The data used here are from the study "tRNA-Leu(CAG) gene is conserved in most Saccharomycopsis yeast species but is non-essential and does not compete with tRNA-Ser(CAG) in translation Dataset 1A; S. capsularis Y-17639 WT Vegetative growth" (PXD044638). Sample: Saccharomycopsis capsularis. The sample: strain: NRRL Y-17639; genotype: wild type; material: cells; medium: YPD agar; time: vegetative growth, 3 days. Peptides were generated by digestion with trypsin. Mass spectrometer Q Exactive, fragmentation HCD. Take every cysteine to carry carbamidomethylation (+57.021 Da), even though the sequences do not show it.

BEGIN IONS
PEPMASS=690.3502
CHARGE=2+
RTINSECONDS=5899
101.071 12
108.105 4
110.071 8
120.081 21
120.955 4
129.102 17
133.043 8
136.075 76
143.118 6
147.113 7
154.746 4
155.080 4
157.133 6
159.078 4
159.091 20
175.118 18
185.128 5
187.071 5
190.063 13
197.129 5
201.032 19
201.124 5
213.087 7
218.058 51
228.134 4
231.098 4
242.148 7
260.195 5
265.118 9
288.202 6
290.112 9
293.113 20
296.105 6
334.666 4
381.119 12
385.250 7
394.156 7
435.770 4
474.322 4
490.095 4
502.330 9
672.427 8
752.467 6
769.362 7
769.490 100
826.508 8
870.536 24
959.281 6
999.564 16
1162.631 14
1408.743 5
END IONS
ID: GCYETPGLTLLR [0.99]
Molecular formula: C60H98N16O19S
Precursor error: -4.1 ppm
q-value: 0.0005
Protein: Argininosuccinate synthase (DASC09_049070, A0AAV5QT51)
Residues: 281-292
Measured neutral mass: 1378.686 Da
Residues the ladder does not order: G1-C2, G7-L8, T9-L10
Assigned peaks: immonium C(cam) = 133.043; immonium Y = 136.075; PG internal = 155.080; y1 = 175.118; a2 = 190.063; ET-18 internal = 213.087; b2 = 218.058; ET internal = 231.098; YE-28 internal = 265.118; y2 = 288.202; YE internal = 293.113; b3 = 381.119; y7^2+ = 385.250; YET internal = 394.156; y8^2+ = 435.770; y4 = 502.330; y6 = 672.427; y7-17 = 752.467; y7 = 769.490; y8 = 870.536; y9 = 999.564; y10 = 1162.631